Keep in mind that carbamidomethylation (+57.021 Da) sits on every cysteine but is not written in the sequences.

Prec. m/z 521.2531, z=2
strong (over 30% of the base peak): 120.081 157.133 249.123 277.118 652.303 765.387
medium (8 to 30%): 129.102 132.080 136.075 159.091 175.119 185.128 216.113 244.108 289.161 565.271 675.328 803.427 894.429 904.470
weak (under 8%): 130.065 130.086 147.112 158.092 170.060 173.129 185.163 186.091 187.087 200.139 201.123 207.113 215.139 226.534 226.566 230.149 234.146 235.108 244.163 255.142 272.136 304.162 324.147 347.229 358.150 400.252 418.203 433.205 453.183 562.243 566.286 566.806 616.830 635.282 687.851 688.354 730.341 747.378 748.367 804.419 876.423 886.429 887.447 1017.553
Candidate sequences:
1. FELSFENR, 99%
Cleavages seen: 7 of 7; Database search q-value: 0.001; Protein: DUF5723 domain-containing protein (Ferpe_1209, H9UCQ4); Residues: 143-150; Residues the ladder does not order: none
Assignments: 175.119 [y1] | 289.161 [y2] | 418.203 [y3] | 565.271 [y4] | 652.303 [y5] | 765.387 [y6] | 894.429 [y7] | 277.118 [b2] | 158.092 [y1-NH3] | 272.136 [y2-NH3] | 635.282 [y5-NH3] | 747.378 [y6-H2O] | 748.367 [y6-NH3] | 876.423 [y7-H2O] | 249.123 [a2] | 173.129 [internal LS-CO] | 201.123 [internal LS] | 207.113 [internal SF-CO] | 235.108 [internal SF] | 120.081 [imm. F]
Further peaks fit a co-eluting peptide: ALGWNITKIEEER (3+, m/z 520.28): 185.128 [b2] | 304.162 [y2] | 433.205 [y3] | 562.243 [y4] | 675.328 [y5] | 803.427 [y6] | 904.470 [y7] | 1017.553 [y8]

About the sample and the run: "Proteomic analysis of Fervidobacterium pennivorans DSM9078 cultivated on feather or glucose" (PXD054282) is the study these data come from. The sample derives from Fervidobacterium pennivorans DSM 9078. Recorded for this sample: strain: DSM 9078; genome: CP003260. Proteins were proteolysed with trypsin. The data come from Orbitrap Exploris 480.